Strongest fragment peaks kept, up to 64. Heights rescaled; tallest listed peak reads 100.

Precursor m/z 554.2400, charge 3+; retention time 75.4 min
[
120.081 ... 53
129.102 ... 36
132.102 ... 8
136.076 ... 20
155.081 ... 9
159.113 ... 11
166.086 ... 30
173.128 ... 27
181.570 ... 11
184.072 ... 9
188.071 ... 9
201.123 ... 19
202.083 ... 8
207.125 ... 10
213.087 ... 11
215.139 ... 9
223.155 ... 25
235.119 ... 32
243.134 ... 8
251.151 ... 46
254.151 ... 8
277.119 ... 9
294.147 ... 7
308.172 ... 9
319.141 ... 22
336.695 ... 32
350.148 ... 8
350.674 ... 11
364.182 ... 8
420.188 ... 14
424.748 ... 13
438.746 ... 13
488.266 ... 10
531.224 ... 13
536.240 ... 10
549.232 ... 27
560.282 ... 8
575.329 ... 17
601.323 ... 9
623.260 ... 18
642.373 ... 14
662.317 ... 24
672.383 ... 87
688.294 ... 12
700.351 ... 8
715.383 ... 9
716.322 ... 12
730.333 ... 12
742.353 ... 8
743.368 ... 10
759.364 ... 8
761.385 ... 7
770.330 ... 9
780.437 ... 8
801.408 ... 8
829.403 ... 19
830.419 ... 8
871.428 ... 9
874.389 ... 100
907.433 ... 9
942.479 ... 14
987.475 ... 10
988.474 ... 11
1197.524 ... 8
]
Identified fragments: y2 +HY = 319.141 | y3 +T = 420.188 | y4 +E = 549.232 | y5 +I = 662.317 | y9 = 1197.524 | y11++ +PH = 716.322 | y4-H2O = 531.224 | a2 = 202.083 | imm. F = 120.081 | imm. Y = 136.076
Candidate sequences:
* NDPHLC(cam)DFIETHY: 0.99
PTMs: carbamidomethylation on C6
Formula: C73H101N19O24S
Monoisotopic mass: 1659.6988 Da
Precursor mass error: -0.4 ppm
Bond coverage: 6 of 12
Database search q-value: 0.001
Protein: Ferritin heavy chain (FTH1, P02794)
Position in protein: 126-138
Observed mass: 1659.698 Da
Cleavage: one end was not made by the enzyme
Order taken from the database: N1-D2, P3-H4, L5-F8, H12-Y13

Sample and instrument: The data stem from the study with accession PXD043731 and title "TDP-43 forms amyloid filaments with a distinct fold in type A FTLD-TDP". This one is from Homo sapiens. Digest: chymotrypsin. Instrument: Orbitrap Eclipse (fragmentation by HCD).